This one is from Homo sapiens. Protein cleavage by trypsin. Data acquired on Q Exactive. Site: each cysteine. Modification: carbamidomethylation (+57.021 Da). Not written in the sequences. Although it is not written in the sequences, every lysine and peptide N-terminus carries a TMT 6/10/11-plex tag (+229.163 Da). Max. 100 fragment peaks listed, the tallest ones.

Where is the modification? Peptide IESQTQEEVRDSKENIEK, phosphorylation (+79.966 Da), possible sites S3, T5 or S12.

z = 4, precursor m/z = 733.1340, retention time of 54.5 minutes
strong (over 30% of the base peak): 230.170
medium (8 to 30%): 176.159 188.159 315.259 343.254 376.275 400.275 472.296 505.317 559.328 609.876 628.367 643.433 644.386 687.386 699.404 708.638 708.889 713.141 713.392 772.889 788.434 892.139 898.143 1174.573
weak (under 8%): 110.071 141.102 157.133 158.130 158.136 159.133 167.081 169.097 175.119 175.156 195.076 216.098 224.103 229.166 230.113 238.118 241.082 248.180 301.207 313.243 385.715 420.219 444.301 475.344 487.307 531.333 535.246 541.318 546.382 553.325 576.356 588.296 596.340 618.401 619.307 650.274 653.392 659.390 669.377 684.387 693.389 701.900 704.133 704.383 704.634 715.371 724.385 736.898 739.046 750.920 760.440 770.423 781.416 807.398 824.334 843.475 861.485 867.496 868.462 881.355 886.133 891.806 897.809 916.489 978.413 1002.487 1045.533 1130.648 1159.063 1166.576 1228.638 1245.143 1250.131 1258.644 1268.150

What is seen for b11++ at 772.889, b5 at 788.434 and b8 at 1174.573 fits S12 and does not fit T5. S12 fits b4 at 687.386, b11++ at 772.889 and b5 at 788.434; the alternative, S3, fails to. The modification lies on S12, hence IESQTQEEVRDS[Phospho]KENIEK.

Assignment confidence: secure, 99%
Assigned peaks:
| m/z | ion |
|---|---|
| 230.170 | intact tag |
| 315.259 | a1 |
| 343.254 | b1 |
| 376.275 | y1 |
| 444.301 | a2 |
| 472.296 | b2 |
| 487.307 | y2-H2O |
| 505.317 | y2 |
| 531.333 | a3 |
| 541.318 | b3-H2O |
| 559.328 | b3 |
| 609.876 | y6++ |
| 618.401 | y3 |
| 644.386 | y7-H3PO4++ |
| 659.390 | a4 |
| 669.377 | b4-H2O |
| 687.386 | b4 |
| 701.900 | y8-H3PO4++ |
| 708.638 | prec-H3PO4++++ |
| 708.889 | prec-H3PO4++++ 13C |
| 715.371 | b10++ |
| 760.440 | a5 |
| 770.423 | b5-H2O |
| 772.889 | b11++ |
| 788.434 | b5 |
| 807.398 | b12-H3PO4++ |
| 843.475 | y5-H2O |
| 861.485 | y5 |
| 916.489 | b6 |
| 1045.533 | b7 |
| 1174.573 | b8 |
| 1228.638 | b17-H3PO4++ |
| 1245.143 | y17-H3PO4++ |